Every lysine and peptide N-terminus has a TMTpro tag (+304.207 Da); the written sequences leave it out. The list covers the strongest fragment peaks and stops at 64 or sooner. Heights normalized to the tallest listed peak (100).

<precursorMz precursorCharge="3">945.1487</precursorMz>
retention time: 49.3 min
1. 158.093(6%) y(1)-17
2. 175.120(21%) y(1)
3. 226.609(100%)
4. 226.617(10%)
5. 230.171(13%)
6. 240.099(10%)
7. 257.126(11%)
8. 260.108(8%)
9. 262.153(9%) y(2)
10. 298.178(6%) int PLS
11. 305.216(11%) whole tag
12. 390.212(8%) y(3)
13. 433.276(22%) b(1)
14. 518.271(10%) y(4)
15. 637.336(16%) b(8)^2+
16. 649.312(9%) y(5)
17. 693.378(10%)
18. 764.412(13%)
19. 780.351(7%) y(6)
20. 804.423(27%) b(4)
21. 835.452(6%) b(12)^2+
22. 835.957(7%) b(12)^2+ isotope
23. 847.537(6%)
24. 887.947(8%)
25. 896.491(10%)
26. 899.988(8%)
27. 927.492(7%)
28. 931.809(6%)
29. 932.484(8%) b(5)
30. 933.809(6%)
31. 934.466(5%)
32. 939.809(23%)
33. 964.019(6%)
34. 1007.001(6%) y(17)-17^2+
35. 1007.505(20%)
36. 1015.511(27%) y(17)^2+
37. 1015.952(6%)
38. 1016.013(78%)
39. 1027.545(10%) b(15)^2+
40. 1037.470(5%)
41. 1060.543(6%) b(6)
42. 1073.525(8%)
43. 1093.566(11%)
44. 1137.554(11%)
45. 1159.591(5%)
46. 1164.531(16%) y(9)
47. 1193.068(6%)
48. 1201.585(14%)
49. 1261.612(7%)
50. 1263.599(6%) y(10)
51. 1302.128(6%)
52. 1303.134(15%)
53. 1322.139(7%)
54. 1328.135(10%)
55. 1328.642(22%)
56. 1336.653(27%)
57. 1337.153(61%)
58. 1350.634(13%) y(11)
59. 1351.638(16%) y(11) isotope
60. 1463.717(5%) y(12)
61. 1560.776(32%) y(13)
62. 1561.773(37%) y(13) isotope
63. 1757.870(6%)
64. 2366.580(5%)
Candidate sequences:
1. QQQDQQGRPLSVQQQMMQQSR, 99%
Elemental formula: C108[13C]7H194N38[15N]2O39S2
Monoisotopic mass: 2832.4044 Da
Mass error: +7.0 ppm
Bonds covered: 15 of 20
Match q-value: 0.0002
Order not shown by the fragments: Q2-D4, G7-R8

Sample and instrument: Sampled organism(s): Mus musculus. The study examines how protein solubility changes in mouse neocortex during aging, profiling the insoluble proteome (insolubilome) as a readout of proteostasis. Neocortex tissue fractions from mice of different ages were labelled with 18-plex TMT, pooled and fractionated, so every run contains all conditions. Sample details: run type: fraction series; material: neocortex; fraction: basic pH fraction 54. The protease used was trypsin. Spectra were recorded on Orbitrap Exploris 480 using HCD fragmentation.